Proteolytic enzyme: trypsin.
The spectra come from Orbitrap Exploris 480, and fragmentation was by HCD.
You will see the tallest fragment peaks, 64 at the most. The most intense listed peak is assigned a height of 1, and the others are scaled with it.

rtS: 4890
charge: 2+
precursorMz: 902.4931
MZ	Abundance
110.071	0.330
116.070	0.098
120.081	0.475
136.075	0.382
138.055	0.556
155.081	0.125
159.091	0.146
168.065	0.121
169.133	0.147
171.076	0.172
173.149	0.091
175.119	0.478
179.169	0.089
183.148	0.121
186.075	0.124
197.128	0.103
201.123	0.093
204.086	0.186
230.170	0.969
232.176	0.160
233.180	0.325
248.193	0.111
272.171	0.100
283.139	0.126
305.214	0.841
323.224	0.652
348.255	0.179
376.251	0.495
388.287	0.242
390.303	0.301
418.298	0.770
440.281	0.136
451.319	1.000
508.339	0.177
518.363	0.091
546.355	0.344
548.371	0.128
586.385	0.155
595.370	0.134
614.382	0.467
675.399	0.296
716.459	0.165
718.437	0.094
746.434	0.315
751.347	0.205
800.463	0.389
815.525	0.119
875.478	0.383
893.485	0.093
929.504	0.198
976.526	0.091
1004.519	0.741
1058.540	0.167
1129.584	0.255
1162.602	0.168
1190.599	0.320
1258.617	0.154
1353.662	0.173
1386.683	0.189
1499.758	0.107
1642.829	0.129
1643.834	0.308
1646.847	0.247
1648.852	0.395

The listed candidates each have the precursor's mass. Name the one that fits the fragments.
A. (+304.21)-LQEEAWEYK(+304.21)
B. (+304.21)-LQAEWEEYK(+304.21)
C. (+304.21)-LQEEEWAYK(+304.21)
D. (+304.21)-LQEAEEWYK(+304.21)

D.

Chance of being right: 0.99
Interpreted peaks: 451.32 y1, 614.38 y2, 800.46 y3, 929.50 y4, 1058.54 y5, 1129.58 y6, 1258.62 y7, 1386.68 y8, 418.30 b1, 546.36 b2, 675.40 b3, 746.43 b4, 875.48 b5, 1004.52 b6, 1190.60 b7, 1353.66 b8, 390.30 a1, 518.36 a2, 718.44 a4, 976.53 a6, 1162.60 a7, 893.49 p-H2O++, 136.08 immonium Y, 159.09 immonium W, 305.21 tag ion